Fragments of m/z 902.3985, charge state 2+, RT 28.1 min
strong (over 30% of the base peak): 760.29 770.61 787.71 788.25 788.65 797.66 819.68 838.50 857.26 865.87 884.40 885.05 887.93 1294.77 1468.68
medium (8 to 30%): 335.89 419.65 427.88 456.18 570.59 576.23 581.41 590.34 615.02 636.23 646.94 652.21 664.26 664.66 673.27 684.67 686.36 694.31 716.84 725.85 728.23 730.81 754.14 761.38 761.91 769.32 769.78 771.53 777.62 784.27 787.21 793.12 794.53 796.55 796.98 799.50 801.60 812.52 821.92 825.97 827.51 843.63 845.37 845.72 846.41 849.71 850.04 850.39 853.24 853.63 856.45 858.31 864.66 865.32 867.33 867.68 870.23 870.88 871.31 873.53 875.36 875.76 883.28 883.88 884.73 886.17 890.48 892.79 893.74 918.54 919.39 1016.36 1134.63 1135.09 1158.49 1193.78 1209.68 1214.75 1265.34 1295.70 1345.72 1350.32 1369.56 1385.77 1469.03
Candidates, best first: {"VFGDQKQDSSTTSSSTE": "strong, 90%"}
Modified residues: none
Chemical formula: C72H114N20O34
Theoretical neutral mass: 1802.7806 Da
Explained intensity: 8%
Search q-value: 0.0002
Neutral mass: 1802.782 Da
Fragment matches:
y(8) 799.50
y(13) 1385.77
b(8) 918.54
b(12) 1294.77
b(14) 1468.68
y(7)-18 694.31
b(8) iso1 919.39
b(12) iso1 1295.70

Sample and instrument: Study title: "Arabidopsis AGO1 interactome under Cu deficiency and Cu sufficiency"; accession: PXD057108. The origin of the sample is Arabidopsis thaliana. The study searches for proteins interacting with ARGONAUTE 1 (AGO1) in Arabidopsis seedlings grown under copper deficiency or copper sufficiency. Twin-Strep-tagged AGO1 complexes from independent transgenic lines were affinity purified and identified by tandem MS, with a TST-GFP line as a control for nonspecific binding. Experimental condition: strain: Col-0; material: seedlings; time: 12 days growth; extract: Strep-Tactin affinity purification of TST-AGO1 complexes. Digestion of the proteins employed trypsin. Measured on Orbitrap Fusion (CID). Fragment masses are of low resolution, good to about 0.5 m/z.